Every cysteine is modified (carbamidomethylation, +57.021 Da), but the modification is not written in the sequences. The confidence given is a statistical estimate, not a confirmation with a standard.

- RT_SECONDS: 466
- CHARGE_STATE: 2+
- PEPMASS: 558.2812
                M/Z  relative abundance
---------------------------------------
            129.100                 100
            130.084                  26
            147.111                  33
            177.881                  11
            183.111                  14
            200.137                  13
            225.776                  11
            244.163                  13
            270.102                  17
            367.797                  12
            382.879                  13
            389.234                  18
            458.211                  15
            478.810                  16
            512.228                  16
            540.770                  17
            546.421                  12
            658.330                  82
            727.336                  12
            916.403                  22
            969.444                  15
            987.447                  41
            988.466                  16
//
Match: KAEEPGDLEK
Match probability: 0.99
Lower-ranked matches: none
Chemical formula: C47H78N12O19
Monoisotopic mass: 1114.5506 Da
Backbone bonds with an ion: 5 of 9
Precursor neutral mass: 1114.548 Da
Residues whose order the peaks leave open: P5-D7, L8-E9
Interpreted peaks: y1-H2O = 129.100, y6 = 658.330, y9 = 987.447, y1 = 147.111, y1-NH3 = 130.084, y8 = 916.403, y3 = 389.234, internal-PGD = 270.102, internal-PGDLE = 512.228, b4 = 458.211, b9 = 969.444, b2-NH3 = 183.111, b2 = 200.137

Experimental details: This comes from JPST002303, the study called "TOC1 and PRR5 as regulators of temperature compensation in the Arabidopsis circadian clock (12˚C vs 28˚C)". Organism of origin: Arabidopsis thaliana. Enzyme used for proteolysis: trypsin. Run on Orbitrap Exploris 480, fragmented with HCD.